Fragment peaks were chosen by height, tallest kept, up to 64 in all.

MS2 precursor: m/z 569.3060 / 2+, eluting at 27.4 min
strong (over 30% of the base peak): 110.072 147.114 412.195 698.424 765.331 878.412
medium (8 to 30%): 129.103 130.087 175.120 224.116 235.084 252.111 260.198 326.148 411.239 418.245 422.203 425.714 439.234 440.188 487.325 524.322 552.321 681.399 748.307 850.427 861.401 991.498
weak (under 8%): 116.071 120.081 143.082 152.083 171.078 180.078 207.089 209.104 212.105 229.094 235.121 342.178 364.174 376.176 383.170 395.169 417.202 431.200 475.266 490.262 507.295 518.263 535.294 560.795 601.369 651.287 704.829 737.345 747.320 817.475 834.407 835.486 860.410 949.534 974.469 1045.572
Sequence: STNHPNNLLK (near certain)
Modified residues: none
Mass error: +3.2 ppm
Intensity explained: 78%
Bond coverage: 8 of 9
Protein: Zinc finger and BTB domain-containing protein 39 (ZBTB39, O15060)
Residues: 9-18
Peak labels:
110.072 imm(H)
129.103 y1-H2O
130.087 y1-NH3
147.114 y1
171.078 b2-H2O
212.105 internal PN
224.116 internal NH-CO
229.094 internal NN
235.121 internal HP
252.111 internal NH
260.198 y2
326.148 b6^2+
342.178 internal NNL
383.170 b7^2+
412.195 a4
418.245 y7^2+
431.200 b8-NH3^2+
439.234 internal PNNL
440.188 b4
475.266 y8^2+
487.325 y4
552.321 internal PNNLL
560.795 parent-NH3^2+
601.369 y5
651.287 b6
681.399 y6-NH3
698.424 y6
747.320 b7-H2O
748.307 b7-NH3
765.331 b7
835.486 y7
850.427 a8
860.410 b8-H2O
878.412 b8
949.534 y8
974.469 b9-NH3
991.498 b9

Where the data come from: In terms of species, the sample is from Homo sapiens. Fragmentation = HCD.